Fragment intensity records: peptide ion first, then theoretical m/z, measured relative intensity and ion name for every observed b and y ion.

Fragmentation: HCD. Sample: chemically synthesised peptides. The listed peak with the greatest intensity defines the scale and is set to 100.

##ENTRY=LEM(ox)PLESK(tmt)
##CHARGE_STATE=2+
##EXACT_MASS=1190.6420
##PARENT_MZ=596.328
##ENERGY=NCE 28
243.134 26.0 = b2
376.276 14.0 = y1
390.169 53.0 = b3
401.747 30.0 = y5 2+
463.308 46.0 = y2
475.265 98.0 = y6 2+
487.222 5.0 = b4
539.786 3.0 = y7 2+
592.350 39.0 = y3
600.306 8.0 = b5
705.434 7.0 = y4
802.487 100.0 = y5
949.523 3.0 = y6
$$$$

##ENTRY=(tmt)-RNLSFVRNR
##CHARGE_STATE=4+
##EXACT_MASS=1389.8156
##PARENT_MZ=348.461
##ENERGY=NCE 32
175.119 53.0 = y1
193.639 19.0 = b1 2+
223.135 2.0 = y3 2+
250.661 20.0 = b2 2+
272.669 11.0 = y4 2+
289.162 31.0 = y2
307.203 15.0 = b3 2+
346.204 43.0 = y5 2+
350.719 70.0 = b4 2+
368.228 18.0 = b7 3+
386.271 3.0 = b1
389.720 100.0 = y6 2+
424.253 40.0 = b5 2+
446.262 27.0 = y7 2+
473.787 13.0 = b6 2+
503.283 26.0 = y8 2+
544.331 4.0 = y4
691.400 3.0 = y5
700.430 11.0 = b4
847.499 7.0 = b5
$$$$

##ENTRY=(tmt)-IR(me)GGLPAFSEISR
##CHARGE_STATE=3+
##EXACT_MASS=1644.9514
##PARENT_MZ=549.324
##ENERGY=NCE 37
175.119 77.0 = y1
257.189 9.0 = b2 2+
262.151 18.0 = y2
285.700 6.0 = b3 2+
296.158 1.0 = y5 2+
314.211 19.0 = b4 2+
343.254 12.0 = b1
369.693 3.0 = y6 2+
370.753 39.0 = b5 2+
375.235 57.0 = y3
419.279 36.0 = b6 2+
453.738 54.0 = y8 2+
454.798 92.0 = b7 2+
504.278 31.0 = y4
510.280 1.0 = y9 2+
528.332 65.0 = b8 2+
570.393 2.0 = b3
571.848 66.0 = b9 2+
591.310 96.0 = y5
636.369 100.0 = b10 2+
652.359 2.0 = y12 2+
692.911 10.0 = b11 2+
736.427 17.0 = b12 2+
738.378 90.0 = y6
740.498 33.0 = b5
809.415 62.0 = y7
906.468 55.0 = y8
908.588 19.0 = b7
1019.552 3.0 = y9
1055.656 4.0 = b8
1076.573 4.0 = y10
1133.595 6.0 = y11
1142.688 3.0 = b9
1271.731 7.0 = b10
$$$$

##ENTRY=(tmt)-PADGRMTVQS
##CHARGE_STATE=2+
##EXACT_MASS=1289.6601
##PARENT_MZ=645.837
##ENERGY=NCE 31
234.108 12.0 = y2
363.708 9.0 = b5 2+
398.260 6.0 = b2
429.229 4.0 = b6 2+
479.753 9.0 = b7 2+
513.287 100.0 = b3
529.287 18.0 = b8 2+
570.308 2.0 = b4
593.316 79.0 = b9 2+
778.388 78.0 = y7
893.415 3.0 = y8
964.452 4.0 = y9
1057.566 3.0 = b8
$$$$

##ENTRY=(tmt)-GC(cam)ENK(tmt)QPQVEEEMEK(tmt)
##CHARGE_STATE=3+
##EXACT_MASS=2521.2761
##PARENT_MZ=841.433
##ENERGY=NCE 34
287.192 7.0 = b1
376.276 42.0 = y1
447.222 5.0 = b2
505.318 18.0 = y2
524.286 33.0 = b5 2+
576.265 14.0 = b3
588.316 100.0 = b6 2+
636.359 26.0 = y3
636.842 6.0 = b7 2+
674.337 5.0 = y9 2+
690.308 9.0 = b4
700.871 58.0 = b8 2+
750.406 30.0 = b9 2+
765.401 17.0 = y4
814.927 27.0 = b10 2+
879.448 18.0 = b11 2+
894.444 22.0 = y5
916.995 4.0 = y11 2+
943.970 16.0 = b12 2+
974.017 5.0 = y12 2+
1009.490 3.0 = b13 2+
1023.487 24.0 = y6
1047.566 8.0 = b5
1074.011 6.0 = b14 2+
1122.555 14.0 = y7
1175.624 22.0 = b6
1347.666 21.0 = y9
$$$$

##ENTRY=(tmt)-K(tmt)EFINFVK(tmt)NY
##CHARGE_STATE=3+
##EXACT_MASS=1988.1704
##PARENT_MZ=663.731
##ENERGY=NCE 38
182.081 3.0 = y1
294.218 8.0 = b1 2+
296.124 2.0 = y2
358.739 72.0 = b2 2+
432.273 77.0 = b3 2+
488.815 34.0 = b4 2+
545.837 100.0 = b5 2+
587.428 6.0 = b1
619.371 55.0 = b6 2+
653.382 53.0 = y3
668.905 19.0 = b7 2+
716.471 8.0 = b2
752.450 26.0 = y4
863.539 13.0 = b3
899.519 19.0 = y5
976.623 6.0 = b4
1013.562 23.0 = y6
1090.666 10.0 = b5
1126.646 6.0 = y7
1237.734 9.0 = b6
1273.714 4.0 = y8
1336.803 6.0 = b7
$$$$

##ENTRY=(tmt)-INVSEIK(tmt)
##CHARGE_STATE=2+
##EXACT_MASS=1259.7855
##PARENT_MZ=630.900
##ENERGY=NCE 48
343.254 71.0 = b1
376.276 48.0 = y1
457.297 100.0 = b2
489.360 23.0 = y2
556.366 22.0 = b3
618.402 5.0 = y3
643.398 20.0 = b4
705.434 12.0 = y4
772.440 12.0 = b5
804.503 3.0 = y5
885.524 1.0 = b6
918.546 3.0 = y6
$$$$